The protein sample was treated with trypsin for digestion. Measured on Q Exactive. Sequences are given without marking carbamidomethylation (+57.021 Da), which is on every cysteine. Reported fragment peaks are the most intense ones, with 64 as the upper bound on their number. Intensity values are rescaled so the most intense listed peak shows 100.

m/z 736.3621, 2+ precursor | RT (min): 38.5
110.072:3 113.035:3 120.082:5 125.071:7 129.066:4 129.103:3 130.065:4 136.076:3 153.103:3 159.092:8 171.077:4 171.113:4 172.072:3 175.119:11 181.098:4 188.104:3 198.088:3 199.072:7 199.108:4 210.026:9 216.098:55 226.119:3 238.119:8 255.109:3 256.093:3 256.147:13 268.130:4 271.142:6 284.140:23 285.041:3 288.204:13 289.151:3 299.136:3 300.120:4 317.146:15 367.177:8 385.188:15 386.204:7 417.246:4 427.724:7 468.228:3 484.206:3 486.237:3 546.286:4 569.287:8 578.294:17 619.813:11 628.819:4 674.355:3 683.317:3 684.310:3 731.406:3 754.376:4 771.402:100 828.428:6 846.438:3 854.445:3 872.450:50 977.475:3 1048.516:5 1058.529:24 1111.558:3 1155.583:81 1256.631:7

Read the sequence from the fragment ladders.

Converting the precursor at m/z 736.3621 (2+) to neutral mass gives 1470.710 Da.

The y-ion series, read from the C-terminus, with a start of 19.018 (water plus a proton):
y1 175.119: +156.101 = R
y2 288.204: +113.085 = L/I
y3 417.246: +129.042 = E
y4 546.286: +129.040 = E
y5 674.355: +128.069 = Q
y6 771.402: +97.047 = P
y7 872.450: +101.048 = T
y8 1058.529: +186.079 = W
y9 1155.583: +97.054 = P
y10 1256.631: +101.048 = T
Difference between MH+ and the last y ion: 215.09 = a gap that fits N + T, or Q + S (order open)

b ions in order from the N-terminus, measured from a proton (1.007):
b2 216.098: +215.091 = a gap that fits N + T, or Q + S (order open)
b3 317.146: +101.048 = T

So far the sequence reads <215.091>TPWTPQEELR, with masses in place of the unread parts. L = Leu or Ile.

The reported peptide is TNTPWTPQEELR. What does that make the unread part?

215.091: TN, 215.091 by calculation
Total: 1470.710 Da calculated, 1470.710 Da from the precursor.

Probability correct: 99%
Fragment matches:
159.092,imm. W
171.113,int. TP-CO
175.119,y1
181.098,int. TP-H2O
188.104,a2
198.088,b2-H2O
199.072,b2-NH3
199.108,int. TP
216.098,b2
226.119,int. PQ
256.147,int. PW-CO
284.140,int. PW
288.204,y2
289.151,a3
299.136,b3-H2O
300.120,b3-NH3
317.146,b3
367.177,int. TPW-H2O
385.188,int. TPW
386.204,y6++
417.246,y3
427.724,y7-H2O++
484.206,int. PQEE
486.237,int. TPWT
546.286,y4
569.287,y9-H2O++
578.294,y9++
619.813,y10-H2O++
628.819,y10++
674.355,y5
683.317,b6-H2O
754.376,y6-NH3
771.402,y6
854.445,y7-H2O
872.450,y7
1058.529,y8
1155.583,y9
1256.631,y10